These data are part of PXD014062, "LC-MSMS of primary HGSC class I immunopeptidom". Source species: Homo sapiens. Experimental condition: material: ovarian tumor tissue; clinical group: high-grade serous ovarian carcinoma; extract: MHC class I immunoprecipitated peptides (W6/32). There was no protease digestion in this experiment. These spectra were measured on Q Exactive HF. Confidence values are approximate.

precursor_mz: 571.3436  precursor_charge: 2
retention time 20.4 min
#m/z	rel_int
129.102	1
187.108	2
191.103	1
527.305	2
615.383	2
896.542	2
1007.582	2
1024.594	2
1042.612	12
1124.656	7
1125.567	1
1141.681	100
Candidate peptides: not identified
Neutral mass: 1140.673 Da